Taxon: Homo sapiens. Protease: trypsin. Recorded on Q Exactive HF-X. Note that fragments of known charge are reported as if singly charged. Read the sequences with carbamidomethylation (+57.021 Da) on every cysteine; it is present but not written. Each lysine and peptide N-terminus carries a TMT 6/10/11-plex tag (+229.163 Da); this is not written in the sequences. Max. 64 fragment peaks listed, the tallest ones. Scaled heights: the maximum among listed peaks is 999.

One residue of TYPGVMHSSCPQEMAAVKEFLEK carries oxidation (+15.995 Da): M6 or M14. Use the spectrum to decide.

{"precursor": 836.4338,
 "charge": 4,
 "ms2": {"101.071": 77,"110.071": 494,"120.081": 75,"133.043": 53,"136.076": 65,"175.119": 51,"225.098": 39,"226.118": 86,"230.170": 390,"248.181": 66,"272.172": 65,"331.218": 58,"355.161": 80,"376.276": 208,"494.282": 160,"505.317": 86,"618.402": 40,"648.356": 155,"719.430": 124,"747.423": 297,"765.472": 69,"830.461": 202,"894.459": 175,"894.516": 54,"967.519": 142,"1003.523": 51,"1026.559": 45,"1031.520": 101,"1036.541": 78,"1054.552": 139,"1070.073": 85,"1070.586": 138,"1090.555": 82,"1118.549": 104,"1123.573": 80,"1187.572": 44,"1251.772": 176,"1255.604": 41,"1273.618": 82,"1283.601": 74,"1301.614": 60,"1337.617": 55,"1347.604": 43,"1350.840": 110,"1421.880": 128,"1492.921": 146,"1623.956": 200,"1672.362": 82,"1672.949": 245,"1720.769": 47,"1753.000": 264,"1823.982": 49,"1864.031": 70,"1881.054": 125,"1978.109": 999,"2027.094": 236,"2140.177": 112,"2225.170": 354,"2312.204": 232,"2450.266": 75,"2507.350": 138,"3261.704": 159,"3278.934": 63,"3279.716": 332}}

What is seen for y11 at 1753.000, y13 at 1978.109 and y15 at 2225.170 fits M6 and does not fit M14. Answer: M6 (TYPGVM(ox)HSSCPQEMAAVKEFLEK).

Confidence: 99%
Annotation:
1978.109,y13
110.071,imm(H)
230.170,cleaved tag
2225.170,y15
747.423,b5
1753.000,y11
2312.204,y16
376.276,y1
830.461,b6-64
1623.956,y10
1251.772,y6
894.459,b6
494.282,b2
648.356,b4
1492.921,y9
967.519,b7-64
1054.552,b8-64
1421.880,y8
1881.054,y12
719.430,a5
1350.840,y7
1118.549,b8
1031.520,b7
505.317,y2
226.118,internal PQ
1090.555,a8
355.161,internal PQE
101.071,imm(Q)
120.081,imm(F)
1864.031,y12-17
765.472,y4
136.076,imm(Y)
1301.614,b10-64
331.218,b1
894.516,y5
133.043,imm(C(cam))
1003.523,a7
1187.572,b9-18
1347.604,b10-18
618.402,y3
225.098,internal HS